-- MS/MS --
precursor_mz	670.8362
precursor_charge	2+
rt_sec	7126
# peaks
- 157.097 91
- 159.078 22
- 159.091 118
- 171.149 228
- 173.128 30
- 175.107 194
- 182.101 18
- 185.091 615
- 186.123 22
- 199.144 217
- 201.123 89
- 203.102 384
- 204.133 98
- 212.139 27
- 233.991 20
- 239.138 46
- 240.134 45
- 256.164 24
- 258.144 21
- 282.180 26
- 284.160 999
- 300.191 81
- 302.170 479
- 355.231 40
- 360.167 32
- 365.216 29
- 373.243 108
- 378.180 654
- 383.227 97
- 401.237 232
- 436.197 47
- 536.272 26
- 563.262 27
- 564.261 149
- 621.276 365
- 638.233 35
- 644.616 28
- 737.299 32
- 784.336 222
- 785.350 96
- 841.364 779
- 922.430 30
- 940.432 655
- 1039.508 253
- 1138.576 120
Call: TTVVVGYGWC(pam)GK (probable, 90%)
Formula: C61H93N15O17S
Monoisotopic mass: 1339.6595 Da
Precursor mass error: -1.2 ppm
Share of listed intensity explained: 93%
Cleavages seen: 9 of 11
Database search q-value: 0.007
Residues the ladder does not order: G11-K12
Fragment matches: 157.097 (int. VG); 159.091 (Imm-W); 171.149 (int. VV-CO); 173.128 (int. TV-CO); 175.107 (a2); 185.091 (b2-H2O); 186.123 (y2-H2O); 199.144 (int. VV); 201.123 (int. TV); 203.102 (b2); 204.133 (y2); 256.164 (int. VVG); 282.180 (int. TVV-H2O); 284.160 (b3-H2O); 300.191 (int. TVV); 302.170 (b3); 355.231 (int. VVVG); 360.167 (y3-H2O); 373.243 (a4); 378.180 (y3); 383.227 (b4-H2O); 401.237 (b4); 564.261 (y4); 621.276 (y5); 784.336 (y6); 841.364 (y7); 940.432 (y8); 1039.508 (y9); 1138.576 (y10)

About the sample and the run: Hand-picked colonies rinsed in filtered seawater, collected on 0.2 µm filters and flash frozen; SDS protein extraction, tube-gel trypsin digestion; 4 h C18 nanoLC gradient on a Q Exactive HF, MS1 m/z 380-1280, data-dependent acquisition. Conditions of this sample: organism: Trichodesmium; material: colonies of mixed morphology; setting: open ocean surface, subtropical Atlantic; extract: SDS protein extract, tryptic digest. The proteins underwent trypsin digestion. Instrument = Q Exactive HF.